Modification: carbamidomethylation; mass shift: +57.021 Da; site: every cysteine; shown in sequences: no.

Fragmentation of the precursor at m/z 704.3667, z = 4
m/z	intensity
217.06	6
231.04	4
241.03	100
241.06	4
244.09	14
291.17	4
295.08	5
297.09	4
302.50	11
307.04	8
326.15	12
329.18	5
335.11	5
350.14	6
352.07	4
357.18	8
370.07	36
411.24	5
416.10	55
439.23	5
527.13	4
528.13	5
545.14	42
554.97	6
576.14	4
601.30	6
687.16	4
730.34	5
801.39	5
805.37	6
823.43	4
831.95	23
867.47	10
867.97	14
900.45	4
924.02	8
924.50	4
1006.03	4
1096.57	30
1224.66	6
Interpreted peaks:
m/z 291.17: y3
m/z 601.30: y5
m/z 730.34: y6
m/z 801.39: y7
m/z 900.45: y8
m/z 1096.57: y10
m/z 1224.66: y11
m/z 831.95: y15++
m/z 554.97: y15+++
m/z 867.47: y16++
m/z 924.02: y17++
m/z 244.09: b3
m/z 357.18: b4
m/z 805.37: b8
m/z 823.43: y15-NH3++
m/z 329.18: a4
m/z 326.15: internal-PNN
m/z 350.14: internal-YDA
m/z 439.23: internal-PNNL
m/z 867.97: y16++ iso1
Putative peptide: DAGLVYDAYLAPNNLKPVVAEFYGSK
Est. probability: 99%
Mass error: +3.6 ppm
Bonds covered: 13 of 25
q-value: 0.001
Protein match: Serotransferrin (TF, P02787)
Residues: 82-107
Species: Homo sapiens
Neutral mass: 2813.438 Da
Specificity: one end was not made by the enzyme

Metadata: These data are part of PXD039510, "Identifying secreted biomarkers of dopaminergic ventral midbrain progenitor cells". The sample analysed here came from Homo sapiens. Experimental condition: method: label-free LC-MS/MS, Q Exactive HF-X. Enzymatic digestion was performed using trypsin. Precursors were fragmented using HCD.